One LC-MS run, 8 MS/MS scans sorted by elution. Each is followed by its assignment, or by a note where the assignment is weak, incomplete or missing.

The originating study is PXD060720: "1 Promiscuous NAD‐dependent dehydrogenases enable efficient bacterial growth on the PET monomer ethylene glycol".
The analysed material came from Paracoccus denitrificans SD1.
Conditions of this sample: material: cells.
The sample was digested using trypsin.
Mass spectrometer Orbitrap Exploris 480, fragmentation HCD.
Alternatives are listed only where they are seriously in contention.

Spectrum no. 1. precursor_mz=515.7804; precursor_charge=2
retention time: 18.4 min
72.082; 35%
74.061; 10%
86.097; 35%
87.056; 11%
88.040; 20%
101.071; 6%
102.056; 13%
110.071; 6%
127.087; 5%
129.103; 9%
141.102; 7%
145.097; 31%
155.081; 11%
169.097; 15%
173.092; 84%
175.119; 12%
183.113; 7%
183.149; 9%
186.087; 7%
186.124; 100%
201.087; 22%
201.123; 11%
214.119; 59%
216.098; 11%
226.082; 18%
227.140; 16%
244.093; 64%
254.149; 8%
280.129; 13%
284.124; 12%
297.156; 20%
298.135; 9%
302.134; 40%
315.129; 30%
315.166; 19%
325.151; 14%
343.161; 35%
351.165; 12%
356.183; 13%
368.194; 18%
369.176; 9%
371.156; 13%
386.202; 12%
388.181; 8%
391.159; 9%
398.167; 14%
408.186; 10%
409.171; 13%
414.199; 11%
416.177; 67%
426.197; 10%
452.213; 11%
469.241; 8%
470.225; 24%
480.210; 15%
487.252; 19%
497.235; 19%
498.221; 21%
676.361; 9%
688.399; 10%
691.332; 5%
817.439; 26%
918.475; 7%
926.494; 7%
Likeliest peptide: none found

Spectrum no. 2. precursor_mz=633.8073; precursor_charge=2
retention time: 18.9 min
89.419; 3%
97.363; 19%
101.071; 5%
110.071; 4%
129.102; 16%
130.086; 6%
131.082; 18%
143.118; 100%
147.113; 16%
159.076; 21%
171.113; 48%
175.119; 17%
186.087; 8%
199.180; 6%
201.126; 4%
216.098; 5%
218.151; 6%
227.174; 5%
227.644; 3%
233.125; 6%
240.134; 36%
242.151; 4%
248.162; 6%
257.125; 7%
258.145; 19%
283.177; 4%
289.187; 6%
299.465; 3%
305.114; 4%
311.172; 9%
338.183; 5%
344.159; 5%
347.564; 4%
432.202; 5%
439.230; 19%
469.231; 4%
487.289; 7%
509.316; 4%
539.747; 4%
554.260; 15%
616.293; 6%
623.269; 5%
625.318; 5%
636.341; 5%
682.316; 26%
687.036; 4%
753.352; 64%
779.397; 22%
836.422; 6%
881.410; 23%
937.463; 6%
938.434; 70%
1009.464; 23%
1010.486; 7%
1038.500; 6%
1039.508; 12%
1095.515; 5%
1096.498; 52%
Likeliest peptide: no peptide assigned

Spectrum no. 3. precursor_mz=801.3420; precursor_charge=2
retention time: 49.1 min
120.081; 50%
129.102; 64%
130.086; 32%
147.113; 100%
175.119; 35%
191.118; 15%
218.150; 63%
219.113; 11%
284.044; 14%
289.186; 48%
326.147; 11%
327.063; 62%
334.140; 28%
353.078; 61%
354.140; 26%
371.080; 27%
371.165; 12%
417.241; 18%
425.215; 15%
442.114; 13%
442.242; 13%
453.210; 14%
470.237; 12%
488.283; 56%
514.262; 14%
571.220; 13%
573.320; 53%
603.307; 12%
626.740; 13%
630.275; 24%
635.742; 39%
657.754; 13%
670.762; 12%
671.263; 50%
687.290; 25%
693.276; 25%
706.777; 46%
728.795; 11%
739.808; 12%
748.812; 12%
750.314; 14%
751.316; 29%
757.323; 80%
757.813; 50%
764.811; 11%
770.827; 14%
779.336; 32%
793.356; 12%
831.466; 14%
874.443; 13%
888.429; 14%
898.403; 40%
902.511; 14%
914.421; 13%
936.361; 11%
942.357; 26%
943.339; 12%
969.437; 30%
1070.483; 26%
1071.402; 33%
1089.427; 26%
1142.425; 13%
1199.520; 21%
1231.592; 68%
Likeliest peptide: unknown

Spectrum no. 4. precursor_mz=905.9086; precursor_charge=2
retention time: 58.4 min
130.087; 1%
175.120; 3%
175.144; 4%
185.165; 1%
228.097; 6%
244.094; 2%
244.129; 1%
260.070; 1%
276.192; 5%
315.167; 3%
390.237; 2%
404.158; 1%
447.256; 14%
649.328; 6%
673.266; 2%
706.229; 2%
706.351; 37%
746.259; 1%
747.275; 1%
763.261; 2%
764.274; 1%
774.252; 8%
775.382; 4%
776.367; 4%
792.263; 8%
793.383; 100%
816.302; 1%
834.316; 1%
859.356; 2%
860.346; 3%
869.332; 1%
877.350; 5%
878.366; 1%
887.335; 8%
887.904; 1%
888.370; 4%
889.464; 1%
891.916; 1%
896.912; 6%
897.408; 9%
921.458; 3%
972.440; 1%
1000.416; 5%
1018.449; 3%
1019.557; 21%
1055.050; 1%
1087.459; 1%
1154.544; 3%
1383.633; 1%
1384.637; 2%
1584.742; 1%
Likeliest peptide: not identified

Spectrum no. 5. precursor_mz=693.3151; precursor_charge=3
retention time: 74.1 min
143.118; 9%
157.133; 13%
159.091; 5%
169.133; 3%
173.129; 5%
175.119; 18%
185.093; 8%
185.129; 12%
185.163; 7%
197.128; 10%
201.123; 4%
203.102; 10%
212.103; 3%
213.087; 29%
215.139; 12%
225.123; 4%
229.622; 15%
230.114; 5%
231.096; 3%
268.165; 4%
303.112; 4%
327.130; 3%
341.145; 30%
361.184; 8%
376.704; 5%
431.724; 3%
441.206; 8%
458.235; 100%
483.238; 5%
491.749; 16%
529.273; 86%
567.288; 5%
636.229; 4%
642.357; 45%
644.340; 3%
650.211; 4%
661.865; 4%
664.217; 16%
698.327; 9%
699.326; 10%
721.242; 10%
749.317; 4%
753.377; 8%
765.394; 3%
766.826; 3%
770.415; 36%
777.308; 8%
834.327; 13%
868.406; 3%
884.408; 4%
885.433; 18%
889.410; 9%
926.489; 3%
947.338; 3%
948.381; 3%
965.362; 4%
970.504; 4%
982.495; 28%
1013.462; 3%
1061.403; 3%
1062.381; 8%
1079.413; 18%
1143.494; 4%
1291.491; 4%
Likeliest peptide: unassigned

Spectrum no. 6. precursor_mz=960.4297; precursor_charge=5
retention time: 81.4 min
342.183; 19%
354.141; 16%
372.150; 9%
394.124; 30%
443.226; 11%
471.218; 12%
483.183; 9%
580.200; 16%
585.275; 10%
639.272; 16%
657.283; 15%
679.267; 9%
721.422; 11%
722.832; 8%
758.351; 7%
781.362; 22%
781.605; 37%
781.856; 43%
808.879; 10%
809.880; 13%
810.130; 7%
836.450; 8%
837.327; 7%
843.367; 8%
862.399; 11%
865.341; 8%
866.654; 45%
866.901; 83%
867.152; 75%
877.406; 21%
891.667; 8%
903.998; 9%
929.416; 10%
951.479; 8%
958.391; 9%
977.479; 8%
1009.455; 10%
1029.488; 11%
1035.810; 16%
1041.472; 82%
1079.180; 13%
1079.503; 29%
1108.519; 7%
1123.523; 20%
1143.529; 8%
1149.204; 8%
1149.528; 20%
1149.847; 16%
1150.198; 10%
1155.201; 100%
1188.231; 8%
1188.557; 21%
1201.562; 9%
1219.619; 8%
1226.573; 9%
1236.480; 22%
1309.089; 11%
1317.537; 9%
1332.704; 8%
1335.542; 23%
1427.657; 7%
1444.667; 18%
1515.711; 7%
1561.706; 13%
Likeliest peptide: no reliable match

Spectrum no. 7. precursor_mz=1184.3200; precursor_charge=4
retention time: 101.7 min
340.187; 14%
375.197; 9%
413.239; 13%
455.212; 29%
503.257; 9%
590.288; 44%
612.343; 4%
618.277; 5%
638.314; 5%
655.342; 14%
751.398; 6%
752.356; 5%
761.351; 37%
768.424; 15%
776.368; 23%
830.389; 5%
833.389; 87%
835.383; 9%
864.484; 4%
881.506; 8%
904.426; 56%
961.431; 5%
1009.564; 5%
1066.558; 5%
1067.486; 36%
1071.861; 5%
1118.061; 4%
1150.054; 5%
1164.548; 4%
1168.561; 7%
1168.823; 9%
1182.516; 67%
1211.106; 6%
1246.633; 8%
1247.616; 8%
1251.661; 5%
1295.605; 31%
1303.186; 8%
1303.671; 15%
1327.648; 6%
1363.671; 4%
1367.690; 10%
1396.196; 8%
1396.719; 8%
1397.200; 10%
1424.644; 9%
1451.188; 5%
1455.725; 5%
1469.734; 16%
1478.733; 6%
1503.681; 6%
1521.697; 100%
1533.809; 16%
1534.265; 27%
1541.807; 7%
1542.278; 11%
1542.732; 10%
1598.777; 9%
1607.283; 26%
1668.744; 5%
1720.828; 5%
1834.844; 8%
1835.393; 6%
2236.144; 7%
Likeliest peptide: no reliable match

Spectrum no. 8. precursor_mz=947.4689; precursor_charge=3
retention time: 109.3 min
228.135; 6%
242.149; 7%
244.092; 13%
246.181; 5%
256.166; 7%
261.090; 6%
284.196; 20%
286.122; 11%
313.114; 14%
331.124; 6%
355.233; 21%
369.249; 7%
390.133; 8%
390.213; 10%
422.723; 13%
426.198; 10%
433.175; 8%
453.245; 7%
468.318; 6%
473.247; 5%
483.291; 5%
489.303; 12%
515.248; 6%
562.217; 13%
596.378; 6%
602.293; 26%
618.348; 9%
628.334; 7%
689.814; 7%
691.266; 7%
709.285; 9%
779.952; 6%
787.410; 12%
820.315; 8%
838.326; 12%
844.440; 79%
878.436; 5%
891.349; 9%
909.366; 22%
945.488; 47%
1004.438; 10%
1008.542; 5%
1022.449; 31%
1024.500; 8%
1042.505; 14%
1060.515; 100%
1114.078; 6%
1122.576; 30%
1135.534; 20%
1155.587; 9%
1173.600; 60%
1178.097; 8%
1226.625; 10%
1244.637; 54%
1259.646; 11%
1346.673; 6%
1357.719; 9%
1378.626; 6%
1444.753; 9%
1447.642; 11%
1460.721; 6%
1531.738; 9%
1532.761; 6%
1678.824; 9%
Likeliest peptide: no reliable match